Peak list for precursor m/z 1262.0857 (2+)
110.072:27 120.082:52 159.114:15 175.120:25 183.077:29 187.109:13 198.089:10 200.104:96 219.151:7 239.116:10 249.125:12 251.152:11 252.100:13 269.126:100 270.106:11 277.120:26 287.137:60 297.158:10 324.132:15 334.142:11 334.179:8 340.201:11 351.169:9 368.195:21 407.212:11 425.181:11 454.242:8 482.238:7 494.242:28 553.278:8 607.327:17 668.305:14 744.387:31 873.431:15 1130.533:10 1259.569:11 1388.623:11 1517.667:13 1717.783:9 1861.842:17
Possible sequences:
#1 AQSVFEGSSIEEEQEEHLSTMR (confidence 0.99)
Chemical formula: C104H163N29O42S; Error: +13.4 ppm; Backbone bonds with an ion: 14 of 21; Neutral mass: 2522.157 Da; Peptide ends: one end was not made by the enzyme; Order not fixed by the main ion series: A1-Q2, V4-E6, G7-S8, S9-I10, Q14-E15, T20-M21
Fragment matches:
110.072 27 imm(H)
120.082 52 imm(F)
159.114 15 int SV-CO
175.120 25 y1
183.077 29 b2-NH3
187.109 13 int SV
198.089 10 none
200.104 96 b2
219.151 7 none
239.116 10 none
249.125 12 int FE-CO
251.152 11 int HL
252.100 13 none
269.126 100 b3-H2O
270.106 11 none
277.120 26 int FE
287.137 60 b3
297.158 10 none
324.132 15 none
334.142 11 int FEG
334.179 8 int SVF
340.201 11 none
351.169 9 none
368.195 21 b4-H2O
407.212 11 y3
425.181 11 none
454.242 8 none
482.238 7 none
494.242 28 y4
553.278 8 none
607.327 17 y5
668.305 14 none
744.387 31 y6
873.431 15 y7
1130.533 10 y9
1259.569 11 y10
1388.623 11 y11
1517.667 13 y12
1717.783 9 y14
1861.842 17 y16

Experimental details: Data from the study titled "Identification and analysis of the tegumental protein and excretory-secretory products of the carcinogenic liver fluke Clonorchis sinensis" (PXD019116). Species in the dataset: Rattus norvegicus and Clonorchis sinensis. Conditions of this sample: time: adult stage. Protein cleavage by trypsin. Tandem mass spectra were obtained on LTQ Orbitrap Elite.